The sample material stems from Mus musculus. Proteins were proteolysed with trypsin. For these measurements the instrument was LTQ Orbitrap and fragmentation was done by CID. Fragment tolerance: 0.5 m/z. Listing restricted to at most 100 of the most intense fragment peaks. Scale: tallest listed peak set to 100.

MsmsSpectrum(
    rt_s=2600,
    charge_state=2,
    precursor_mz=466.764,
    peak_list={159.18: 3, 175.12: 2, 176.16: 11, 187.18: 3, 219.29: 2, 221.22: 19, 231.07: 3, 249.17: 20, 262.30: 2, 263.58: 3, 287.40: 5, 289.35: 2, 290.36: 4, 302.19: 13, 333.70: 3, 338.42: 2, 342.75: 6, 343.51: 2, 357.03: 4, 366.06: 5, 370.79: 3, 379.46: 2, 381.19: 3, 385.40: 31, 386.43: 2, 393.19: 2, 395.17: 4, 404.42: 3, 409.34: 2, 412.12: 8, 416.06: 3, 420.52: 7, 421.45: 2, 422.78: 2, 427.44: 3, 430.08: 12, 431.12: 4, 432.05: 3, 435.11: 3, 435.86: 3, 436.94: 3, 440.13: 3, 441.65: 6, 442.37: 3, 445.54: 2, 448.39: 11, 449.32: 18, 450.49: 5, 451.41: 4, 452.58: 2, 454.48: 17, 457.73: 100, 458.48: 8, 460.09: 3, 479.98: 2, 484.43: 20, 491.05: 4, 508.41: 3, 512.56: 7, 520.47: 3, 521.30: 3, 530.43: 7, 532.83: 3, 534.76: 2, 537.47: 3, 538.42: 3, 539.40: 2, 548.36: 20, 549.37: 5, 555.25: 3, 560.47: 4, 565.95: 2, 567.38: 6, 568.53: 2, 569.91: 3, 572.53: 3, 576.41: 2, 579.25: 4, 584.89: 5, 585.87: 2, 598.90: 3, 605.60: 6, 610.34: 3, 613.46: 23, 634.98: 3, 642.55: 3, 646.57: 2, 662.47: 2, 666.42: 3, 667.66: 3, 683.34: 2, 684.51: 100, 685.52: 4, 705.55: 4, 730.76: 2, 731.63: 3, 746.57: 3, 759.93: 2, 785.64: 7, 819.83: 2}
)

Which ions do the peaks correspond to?
175.12 y1, 221.22 a2, 249.17 b2, 302.19 b3-H2O, 385.40 y3, 386.43 y3 M+1, 449.32 b4, 450.49 b4 M+1, 457.73 p-H2O++, 484.43 y4, 548.36 b5, 549.37 b5 M+1, 613.46 y5, 684.51 y6, 685.52 y6 M+1, 785.64 y7

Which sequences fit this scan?
FTAEVPIR
Probability correct: 0.99
Alternative assignments: none found

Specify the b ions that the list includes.
b2, b4 and b5.

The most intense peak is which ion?
The ion at m/z 457.73 is p-H2O++, corresponding to the whole peptide after loss of water.

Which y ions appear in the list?
y1, y3, y4, y5, y6 and y7.